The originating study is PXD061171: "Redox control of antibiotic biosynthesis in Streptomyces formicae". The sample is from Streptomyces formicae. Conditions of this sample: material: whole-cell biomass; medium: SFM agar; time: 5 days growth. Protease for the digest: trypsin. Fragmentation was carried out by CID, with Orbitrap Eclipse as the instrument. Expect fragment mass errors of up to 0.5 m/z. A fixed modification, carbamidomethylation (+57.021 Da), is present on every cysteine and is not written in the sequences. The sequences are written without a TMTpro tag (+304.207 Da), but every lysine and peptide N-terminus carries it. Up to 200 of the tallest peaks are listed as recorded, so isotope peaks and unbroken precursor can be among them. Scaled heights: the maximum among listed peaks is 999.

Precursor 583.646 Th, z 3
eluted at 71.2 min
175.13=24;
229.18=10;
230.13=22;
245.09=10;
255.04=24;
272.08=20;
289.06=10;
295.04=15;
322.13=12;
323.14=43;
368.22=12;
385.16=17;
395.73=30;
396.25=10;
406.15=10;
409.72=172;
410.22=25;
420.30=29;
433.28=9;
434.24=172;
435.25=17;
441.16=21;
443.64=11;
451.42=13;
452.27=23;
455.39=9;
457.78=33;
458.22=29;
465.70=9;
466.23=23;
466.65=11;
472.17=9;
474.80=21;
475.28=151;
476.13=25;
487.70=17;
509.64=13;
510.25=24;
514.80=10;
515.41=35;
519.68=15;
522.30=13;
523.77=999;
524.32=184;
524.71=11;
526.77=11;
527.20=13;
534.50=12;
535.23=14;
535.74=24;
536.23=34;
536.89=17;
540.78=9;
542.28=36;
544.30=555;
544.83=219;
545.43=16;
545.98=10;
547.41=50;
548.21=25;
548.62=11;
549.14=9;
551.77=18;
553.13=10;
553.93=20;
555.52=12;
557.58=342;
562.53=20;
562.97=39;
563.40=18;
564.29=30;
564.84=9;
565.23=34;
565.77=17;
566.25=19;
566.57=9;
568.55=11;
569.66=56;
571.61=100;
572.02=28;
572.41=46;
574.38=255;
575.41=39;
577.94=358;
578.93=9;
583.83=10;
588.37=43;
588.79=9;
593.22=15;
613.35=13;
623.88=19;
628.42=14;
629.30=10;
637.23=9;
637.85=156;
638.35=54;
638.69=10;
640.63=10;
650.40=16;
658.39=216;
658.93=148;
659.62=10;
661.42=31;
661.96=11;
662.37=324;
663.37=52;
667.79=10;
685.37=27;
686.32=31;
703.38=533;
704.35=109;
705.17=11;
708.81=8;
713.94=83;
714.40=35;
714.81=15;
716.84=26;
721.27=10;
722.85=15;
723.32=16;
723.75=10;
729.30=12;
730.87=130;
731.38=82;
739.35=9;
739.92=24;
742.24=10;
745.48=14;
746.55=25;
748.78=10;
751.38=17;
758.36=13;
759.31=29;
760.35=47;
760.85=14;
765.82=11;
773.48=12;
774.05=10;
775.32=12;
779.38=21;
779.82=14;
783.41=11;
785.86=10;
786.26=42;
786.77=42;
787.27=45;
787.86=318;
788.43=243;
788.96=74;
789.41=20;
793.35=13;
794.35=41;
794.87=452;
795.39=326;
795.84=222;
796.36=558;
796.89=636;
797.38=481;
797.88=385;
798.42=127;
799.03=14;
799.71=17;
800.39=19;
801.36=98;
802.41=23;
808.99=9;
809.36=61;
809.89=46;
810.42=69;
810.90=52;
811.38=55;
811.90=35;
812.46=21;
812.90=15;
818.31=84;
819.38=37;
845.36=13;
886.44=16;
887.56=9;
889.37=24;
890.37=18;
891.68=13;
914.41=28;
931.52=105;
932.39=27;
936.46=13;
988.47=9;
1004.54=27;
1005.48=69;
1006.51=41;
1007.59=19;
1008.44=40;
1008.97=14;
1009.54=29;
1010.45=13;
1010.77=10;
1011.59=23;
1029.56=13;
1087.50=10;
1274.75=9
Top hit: EIDRLDEVWNR, very strong
Modified residues: only the fixed ones
Elemental formula: C70[13C]7H122N20[15N]2O24
Explained intensity: 40%
Backbone bonds with an ion: 10 of 10
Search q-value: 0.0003
Organism: Streptomyces formicae
Precursor neutral mass: 1747.916 Da
Fragment ions: 175.13 [y_1]; 409.72 [y_6²⁺ or b_4²⁺]; 434.24 [b_1]; 435.25 [b_1+i]; 475.28 [y_3]; 476.13 [y_3+i]; 523.77 [b_6²⁺]; 544.30 [y_8²⁺]; 547.41 [b_2]; 574.38 [y_4]; 575.41 [y_4+i]; 577.94 [parent-H2O³⁺]; 588.37 [b_7²⁺]; 637.85 [b_8²⁺]; 658.39 [y_10²⁺]; 662.37 [b_3]; 663.37 [b_3+i]; 685.37 [y_5-H2O]; 703.38 [y_5]; 704.35 [y_5+i]; 730.87 [b_9²⁺]; 787.86 [b_10²⁺]; 801.36 [y_6-NH3]; 802.41 [y_6-NH3+i]; 818.31 [y_6]; 819.38 [y_6+i]; 931.52 [y_7]; 932.39 [y_7+i]